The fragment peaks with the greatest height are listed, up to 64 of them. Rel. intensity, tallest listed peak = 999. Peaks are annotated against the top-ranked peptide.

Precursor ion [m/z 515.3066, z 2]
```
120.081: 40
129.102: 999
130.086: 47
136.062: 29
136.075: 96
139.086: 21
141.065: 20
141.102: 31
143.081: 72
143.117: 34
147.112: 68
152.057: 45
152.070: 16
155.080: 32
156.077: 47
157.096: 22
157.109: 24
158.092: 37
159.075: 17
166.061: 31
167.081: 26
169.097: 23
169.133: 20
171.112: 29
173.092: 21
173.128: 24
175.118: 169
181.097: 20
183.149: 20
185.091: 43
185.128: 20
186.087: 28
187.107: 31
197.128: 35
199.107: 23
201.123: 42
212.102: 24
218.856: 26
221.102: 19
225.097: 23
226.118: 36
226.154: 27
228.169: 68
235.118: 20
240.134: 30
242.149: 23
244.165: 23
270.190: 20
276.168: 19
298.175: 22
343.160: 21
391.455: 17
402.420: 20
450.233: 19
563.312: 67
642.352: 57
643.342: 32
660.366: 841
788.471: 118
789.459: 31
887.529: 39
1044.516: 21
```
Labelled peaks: y6 (660.366); y1 (175.118); b2 (143.081); y5 (563.312); y6-H2O (642.352); y8 (887.529); y1-NH3 (158.092); y6-NH3 (643.342); y1-H2O (157.109); b3 (242.149); internal PSL (298.175); y2 (276.168)
Candidates, best first:
1. AAVKPSLSTR (confidence 99%)
PTMs: none
Mass error: +0.8 ppm
Explained intensity: 35%
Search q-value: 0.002
Residues the ladder does not order: S6-S8

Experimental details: Sample details: material: conidial surface peptides (trypsin shaving); medium: potato dextrose agar. Proteins were digested with trypsin. Instrument | Q Exactive HF.